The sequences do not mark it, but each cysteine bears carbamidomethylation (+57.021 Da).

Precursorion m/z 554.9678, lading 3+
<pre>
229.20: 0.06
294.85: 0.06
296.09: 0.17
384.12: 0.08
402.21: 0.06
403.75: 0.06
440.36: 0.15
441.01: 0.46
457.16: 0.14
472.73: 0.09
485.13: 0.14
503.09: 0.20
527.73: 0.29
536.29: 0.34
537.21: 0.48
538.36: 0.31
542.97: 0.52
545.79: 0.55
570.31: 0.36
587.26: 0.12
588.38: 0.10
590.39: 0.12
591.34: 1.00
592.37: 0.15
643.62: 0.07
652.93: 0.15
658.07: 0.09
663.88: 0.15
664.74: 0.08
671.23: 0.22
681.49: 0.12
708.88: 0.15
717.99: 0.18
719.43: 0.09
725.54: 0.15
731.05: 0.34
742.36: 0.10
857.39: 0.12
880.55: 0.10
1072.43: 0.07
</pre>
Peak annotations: 591.34 y5, 537.21 b10^2+, 570.31 b5, 527.73 b10-18^2+, 671.23 b6, 717.99 y13^2+, 296.09 y5^2+, 592.37 y5 iso1, 708.88 y13-18^2+, 457.16 b4, 857.39 b8, 742.36 b7, 472.73 b9^2+, 719.43 y6, 1072.43 b10, 403.75 y7^2+, 229.20 b2
Ranking:
#1 LDLDLTADSQPPVFK[+4.0251] - 0.99
Modified residues: a SILAC label on K15 | Elemental formula: C75H115[2H]4N17O25 | Monoisotopic mass: 1661.8814 Da | Precursor error: +0.1 ppm | Bonds covered: 8 of 14 | Species: Homo sapiens | Neutral mass: 1661.882 Da

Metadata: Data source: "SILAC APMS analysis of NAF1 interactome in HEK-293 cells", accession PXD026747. Species: Homo sapiens. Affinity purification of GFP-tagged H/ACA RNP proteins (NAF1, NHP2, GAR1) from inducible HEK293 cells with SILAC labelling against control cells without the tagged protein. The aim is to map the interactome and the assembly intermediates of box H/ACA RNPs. Sample conditions: strain: Flp-In T-REx 293; material: cells; time: 3 h induction. The digest was prepared with trypsin. Instrument | LTQ Orbitrap Elite. Fragment masses are of low resolution, good to about 0.5 m/z.